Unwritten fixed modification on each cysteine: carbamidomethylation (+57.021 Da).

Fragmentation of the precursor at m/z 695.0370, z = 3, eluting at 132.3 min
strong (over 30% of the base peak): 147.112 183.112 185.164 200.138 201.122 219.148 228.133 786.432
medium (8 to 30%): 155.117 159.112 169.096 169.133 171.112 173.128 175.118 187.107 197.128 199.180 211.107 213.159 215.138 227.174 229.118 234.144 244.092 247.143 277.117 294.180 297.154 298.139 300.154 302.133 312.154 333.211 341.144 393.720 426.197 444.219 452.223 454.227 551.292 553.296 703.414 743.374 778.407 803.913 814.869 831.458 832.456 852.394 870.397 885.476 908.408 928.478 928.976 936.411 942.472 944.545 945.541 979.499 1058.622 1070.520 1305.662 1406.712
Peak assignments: 147.112 y1+, 234.144 y2+, 333.211 y3+, 786.432 y7+, 393.720 y7++, 551.292 y10++, 1305.662 y12+, 928.478 y18++, 228.133 b2+, 215.138 y4-NH3++, 211.107 b2-NH3+, 297.154 b3-H2O+, 298.139 b3-NH3+, 200.138 a2+, 341.144 internal PDQ, 454.227 internal LPDQ, 553.296 internal PDQLV, 928.976 y18++ iso1
Possible identities:
#1 NLSLGGHVGFDSLPDQLVSK (90%)
Chemical formula: C92H147N25O30; Monoisotopic mass: 2082.0746 Da; Error: +7.0 ppm; Intensity explained: 38%; Backbone bonds with an ion: 7 of 19; Species: Sparus aurata; Observed mass: 2082.089 Da; Order not fixed by the main ion series: N1-L2, S3-V8, G9-F10, D11-L13, P14-L17

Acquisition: The sample originates from Sparus aurata. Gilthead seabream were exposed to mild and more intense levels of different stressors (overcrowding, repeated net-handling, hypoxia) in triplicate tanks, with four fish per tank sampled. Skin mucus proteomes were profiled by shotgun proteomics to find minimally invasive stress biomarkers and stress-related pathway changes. Sample details: material: skin mucus; treatment: hypoxia. The protease here was trypsin. The measurements were made on Q Exactive.